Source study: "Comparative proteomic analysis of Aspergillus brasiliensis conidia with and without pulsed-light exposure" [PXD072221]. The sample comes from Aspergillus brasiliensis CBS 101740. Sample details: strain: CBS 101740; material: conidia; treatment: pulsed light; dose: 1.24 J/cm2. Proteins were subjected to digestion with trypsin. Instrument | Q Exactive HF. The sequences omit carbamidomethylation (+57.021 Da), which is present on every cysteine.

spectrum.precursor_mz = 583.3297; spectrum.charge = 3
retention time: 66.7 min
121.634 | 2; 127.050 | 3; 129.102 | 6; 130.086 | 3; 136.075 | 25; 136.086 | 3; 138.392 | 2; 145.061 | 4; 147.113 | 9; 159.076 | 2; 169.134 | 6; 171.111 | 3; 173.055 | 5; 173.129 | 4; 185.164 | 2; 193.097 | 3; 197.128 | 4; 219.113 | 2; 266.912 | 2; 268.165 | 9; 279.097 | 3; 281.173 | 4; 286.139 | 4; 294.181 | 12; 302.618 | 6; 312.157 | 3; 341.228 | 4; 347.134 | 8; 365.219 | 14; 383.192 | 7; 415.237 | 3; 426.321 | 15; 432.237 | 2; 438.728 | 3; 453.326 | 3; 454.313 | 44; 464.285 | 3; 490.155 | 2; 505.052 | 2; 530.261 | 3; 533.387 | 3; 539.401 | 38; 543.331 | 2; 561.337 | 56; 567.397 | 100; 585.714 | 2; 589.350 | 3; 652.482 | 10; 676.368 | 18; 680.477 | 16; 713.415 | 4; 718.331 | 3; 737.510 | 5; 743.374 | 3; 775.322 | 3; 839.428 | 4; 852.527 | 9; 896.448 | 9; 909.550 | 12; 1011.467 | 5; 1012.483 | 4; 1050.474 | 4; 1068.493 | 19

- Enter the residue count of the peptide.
  Number of residues: 16.

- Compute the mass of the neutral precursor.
  Take the m/z, subtract 1.00728, multiply what remains by 3, and you get 1746.967 Da.

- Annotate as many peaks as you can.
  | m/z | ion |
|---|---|
| 147.113 | y1 +K |
| 294.181 | y2 +F |
| 365.219 | y3 +A |
| 464.285 | y4 +V |
| 561.337 | y5 +P |
| 281.173 | y5^2+ |
| 676.368 | y6 +D |
| 839.428 | y7 +Y |
| 896.448 | y8 +G |
| 1011.467 | y9 +D |
| 1068.493 | y10 +G |
| 341.228 | b3 +RIA |
| 454.313 | b4 +I |
| 567.397 | b5 +I |
| 680.477 | b6 +I |
| 737.510 | b7 +G |
| 852.527 | b8 +D |
| 909.550 | b9 +G |
| 129.102 | y1-H2O |
| 130.086 | y1-NH3 |
| 426.321 | a4 |
| 539.401 | a5 |
| 652.482 | a6 |
| 145.061 | int. GD-CO |
| 169.134 | int. PV-CO |
| 171.111 | int. IG |
| 173.055 | int. GD |
| 197.128 | int. PV |
| 219.113 | int. AF |
| 268.165 | int. PVA |
| 279.097 | int. YD |
| 286.139 | int. IGD |
| 312.157 | int. DPV |
| 383.192 | int. DPVA |
| 415.237 | int. PVAF |
| 136.075 | immonium Y |

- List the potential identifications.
  * RIAIIIGDGYDPVAFK (prob. 99%)